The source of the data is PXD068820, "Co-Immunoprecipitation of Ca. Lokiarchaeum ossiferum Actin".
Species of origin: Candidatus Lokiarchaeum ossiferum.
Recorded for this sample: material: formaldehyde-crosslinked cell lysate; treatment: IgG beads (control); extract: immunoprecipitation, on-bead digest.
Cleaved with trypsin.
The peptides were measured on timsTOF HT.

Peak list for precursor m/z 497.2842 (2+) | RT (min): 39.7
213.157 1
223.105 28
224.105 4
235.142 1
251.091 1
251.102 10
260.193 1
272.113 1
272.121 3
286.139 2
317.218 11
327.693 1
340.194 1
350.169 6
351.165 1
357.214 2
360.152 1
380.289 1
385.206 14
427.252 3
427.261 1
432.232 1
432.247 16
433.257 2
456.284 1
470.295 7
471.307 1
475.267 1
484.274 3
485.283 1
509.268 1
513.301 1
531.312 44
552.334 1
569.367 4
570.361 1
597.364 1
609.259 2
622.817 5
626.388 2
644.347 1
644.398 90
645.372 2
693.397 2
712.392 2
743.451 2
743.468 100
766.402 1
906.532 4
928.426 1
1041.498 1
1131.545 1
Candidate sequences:
#1 SYVLVDGIK, probability 0.99
Calculated mass: 992.5542 Da
Backbone bonds with an ion: 7 of 8
Protein match: 50S ribosomal protein L14e (NEF87_001853, A0ABY6HPX6)
Location: 31-39
Organism: Candidatus Lokiarchaeum
Measured neutral mass: 992.554 Da
Residues whose order the peaks leave open: I8-K9
Interpreted peaks: {"260.19": "y2", "317.22": "y3", "432.25": "y4", "531.31": "y5", "644.40": "y6", "743.47": "y7", "906.53": "y8", "251.10": "b2", "350.17": "b3", "513.30": "y5-H2O", "626.39": "y6-H2O", "223.11": "a2", "213.16": "VL internal", "286.14": "DGI internal", "385.21": "LVDG internal", "427.25": "VLVD internal"}